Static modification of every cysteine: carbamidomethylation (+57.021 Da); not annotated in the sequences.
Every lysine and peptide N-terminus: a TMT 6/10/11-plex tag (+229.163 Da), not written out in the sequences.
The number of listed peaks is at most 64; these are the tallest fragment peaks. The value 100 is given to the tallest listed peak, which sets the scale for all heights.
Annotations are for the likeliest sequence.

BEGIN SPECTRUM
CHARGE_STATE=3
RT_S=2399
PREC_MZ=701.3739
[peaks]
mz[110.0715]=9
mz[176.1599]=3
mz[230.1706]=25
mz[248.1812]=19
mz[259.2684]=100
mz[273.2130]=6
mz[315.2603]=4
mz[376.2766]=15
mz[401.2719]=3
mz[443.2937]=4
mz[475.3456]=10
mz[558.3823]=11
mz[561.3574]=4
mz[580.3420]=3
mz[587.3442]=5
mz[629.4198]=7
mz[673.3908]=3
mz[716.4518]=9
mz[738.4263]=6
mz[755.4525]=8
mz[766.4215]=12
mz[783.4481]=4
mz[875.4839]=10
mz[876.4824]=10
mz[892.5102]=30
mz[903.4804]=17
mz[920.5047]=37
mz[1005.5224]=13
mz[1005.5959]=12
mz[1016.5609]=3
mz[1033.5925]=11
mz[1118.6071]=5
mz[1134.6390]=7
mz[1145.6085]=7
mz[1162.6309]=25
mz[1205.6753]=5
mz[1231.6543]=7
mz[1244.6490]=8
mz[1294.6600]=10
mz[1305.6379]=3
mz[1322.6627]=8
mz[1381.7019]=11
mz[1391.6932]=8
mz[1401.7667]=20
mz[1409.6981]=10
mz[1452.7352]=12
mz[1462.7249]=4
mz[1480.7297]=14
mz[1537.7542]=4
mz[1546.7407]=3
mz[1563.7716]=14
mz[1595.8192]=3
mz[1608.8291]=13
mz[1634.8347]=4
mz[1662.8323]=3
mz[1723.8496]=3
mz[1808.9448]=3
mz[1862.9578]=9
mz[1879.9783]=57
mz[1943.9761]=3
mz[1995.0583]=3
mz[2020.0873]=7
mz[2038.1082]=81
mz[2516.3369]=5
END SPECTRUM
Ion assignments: y1 +K at 376.2766, y2 +V at 475.3456, b2 +GR at 443.2937, b5 +PGW at 783.4481, b6 +H at 920.5047, b7 +I at 1033.5925, b8 +E at 1162.6309, b9 +C at 1322.6627, b10 +S at 1409.6981, b11 +A at 1480.7297, y3-CH4SO at 558.3823, y4-CH4SO at 629.4198, y5-CH4SO at 716.4518, y6-CH4SO at 876.4824, y7-CH4SO at 1005.5224, y8-CH4SO at 1118.6071, y12-CH4SO at 1595.8192, b4-NH3 at 580.3420, b5-NH3 at 766.4215, b6-NH3 at 903.4804, b7-NH3 at 1016.5609, b8-NH3 at 1145.6085, b9-NH3 at 1305.6379, b10-H2O at 1391.6932, b11-H2O at 1462.7249, b12-CH4SO at 1563.7716, b13-CH4SO at 1662.8323, a5 at 755.4525, a6 at 892.5102, a7 at 1005.5959, a8 at 1134.6390, a10 at 1381.7019, a11 at 1452.7352, imm(H) at 110.0715, intact tag at 230.1706
Peptide candidates:
#1 GRPGWHIECSAM[Oxidation]VK, probability 99%
Mods: oxidation on M12
Formula: C86[13C]8H150N24[15N]2O24S2
Theoretical neutral mass: 2101.0967 Da
Error: +1.5 ppm
Bonds covered: 10 of 13
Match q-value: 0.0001
Species: Bacillus subtilis

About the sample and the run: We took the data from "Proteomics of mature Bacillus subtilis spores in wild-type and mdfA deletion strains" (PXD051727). The sample under study is from Bacillus subtilis PY79. Protein cleavage by trypsin. MS used: Orbitrap Fusion.